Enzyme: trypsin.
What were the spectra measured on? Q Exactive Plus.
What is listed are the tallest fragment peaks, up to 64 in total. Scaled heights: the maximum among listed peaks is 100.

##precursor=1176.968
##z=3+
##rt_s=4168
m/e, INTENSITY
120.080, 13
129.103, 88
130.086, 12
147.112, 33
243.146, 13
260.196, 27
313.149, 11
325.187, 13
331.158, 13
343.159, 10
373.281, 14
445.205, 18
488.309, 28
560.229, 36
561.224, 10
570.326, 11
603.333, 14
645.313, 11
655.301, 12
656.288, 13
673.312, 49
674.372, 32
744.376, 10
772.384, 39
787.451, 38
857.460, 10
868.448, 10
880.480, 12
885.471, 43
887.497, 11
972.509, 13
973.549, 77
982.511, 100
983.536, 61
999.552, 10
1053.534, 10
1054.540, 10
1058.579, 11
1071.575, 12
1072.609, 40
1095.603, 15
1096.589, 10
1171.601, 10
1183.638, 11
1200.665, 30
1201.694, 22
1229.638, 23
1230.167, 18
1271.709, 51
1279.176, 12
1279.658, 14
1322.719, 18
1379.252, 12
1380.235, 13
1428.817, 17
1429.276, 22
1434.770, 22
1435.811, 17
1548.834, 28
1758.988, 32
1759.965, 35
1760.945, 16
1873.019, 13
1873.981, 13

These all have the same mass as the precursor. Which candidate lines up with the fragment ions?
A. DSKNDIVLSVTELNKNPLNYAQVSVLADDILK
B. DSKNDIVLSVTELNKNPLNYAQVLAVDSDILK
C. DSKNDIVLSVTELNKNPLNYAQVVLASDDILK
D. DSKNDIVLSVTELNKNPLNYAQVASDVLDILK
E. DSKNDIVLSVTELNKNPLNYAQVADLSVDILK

DSKNDIVLSVTELNKNPLNYAQVSVLADDILK, option A. Matched b and y ions stand at 27 for A, 24 for B, 25 for C, 24 for D and 24 for E.

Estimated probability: 99%
What each peak is: 129.103 y1-H2O; 130.086 y1-NH3; 147.112 y1; 243.146 internal KN; 260.196 y2; 313.149 b3-H2O; 325.187 internal NPL; 331.158 b3; 343.159 internal NDI; 373.281 y3; 445.205 b4; 488.309 y4; 560.229 b5; 603.333 y5; 655.301 b6-H2O; 656.288 b6-NH3; 673.312 b6; 674.372 y6; 772.384 b7; 787.451 y7; 868.448 b8-NH3; 885.471 b8; 972.509 b9; 973.549 y9; 982.511 b18-NH3^2; 1054.540 b10-NH3; 1071.575 b10; 1072.609 y10; 1183.638 y11-NH3; 1200.665 y11; 1271.709 y12; 1279.176 y23^2; 1322.719 y24^2; 1379.252 y25^2; 1428.817 y26^2; 1434.770 y13; 1548.834 y14; 1758.988 y16; 1873.019 y17